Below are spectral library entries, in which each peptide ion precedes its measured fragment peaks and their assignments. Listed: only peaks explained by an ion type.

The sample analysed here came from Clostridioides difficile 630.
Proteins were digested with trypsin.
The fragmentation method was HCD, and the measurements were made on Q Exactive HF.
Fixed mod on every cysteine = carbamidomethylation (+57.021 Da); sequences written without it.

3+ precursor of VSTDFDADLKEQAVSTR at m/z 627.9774
[
Mz 120.0811 Int 0.46 [F immonium]
Mz 159.1131 Int 0.56 [a2]
Mz 169.0969 Int 0.08 [b2-H2O]
Mz 171.0767 Int 0.19 [int ST-H2O]
Mz 175.1193 Int 0.19 [y1]
Mz 187.1079 Int 0.38 [b2]
Mz 189.0871 Int 0.16 [int ST]
Mz 217.0810 Int 0.22 [int TD]
Mz 235.1082 Int 0.20 [int DF-CO]
Mz 242.1862 Int 0.09 [int LK]
Mz 263.1024 Int 0.18 [int DF]
Mz 270.1455 Int 0.11 [b3-H2O]
Mz 286.1025 Int 0.13 [int STD-H2O]
Mz 302.0995 Int 0.19 [int DAD]
Mz 304.1146 Int 0.18 [int STD]
Mz 363.1983 Int 0.40 [y3]
Mz 378.1295 Int 0.13 [int DFD]
Mz 449.1647 Int 0.17 [int DFDA]
Mz 459.7545 Int 0.16 [y8²⁺]
Mz 462.2678 Int 0.23 [y4]
Mz 479.1753 Int 0.04 [int TDFD]
Mz 516.2979 Int 0.29 [y9²⁺]
Mz 533.3048 Int 0.36 [y5]
Mz 573.8077 Int 0.10 [y10²⁺]
Mz 609.3289 Int 0.30 [y11²⁺]
Mz 644.3373 Int 0.04 [y6-NH3]
Mz 661.3613 Int 0.46 [y6]
Mz 666.8416 Int 0.30 [y12²⁺]
Mz 740.3773 Int 0.48 [y13²⁺]
Mz 772.3963 Int 0.07 [y7-H2O]
Mz 790.4058 Int 1.00 [y7]
Mz 797.8901 Int 0.24 [y14²⁺]
Mz 798.3893 Int 0.26 [y14²⁺ isotope]
Mz 848.4143 Int 0.30 [y15²⁺]
Mz 891.9279 Int 0.37 [y16²⁺]
Mz 901.4786 Int 0.04 [y8-NH3]
Mz 918.5001 Int 0.64 [y8]
Mz 1031.5814 Int 0.35 [y9]
Mz 1146.6143 Int 0.26 [y10]
Mz 1217.6547 Int 0.14 [y11]
Mz 1332.6764 Int 0.09 [y12]
]
Estimated probability: 99%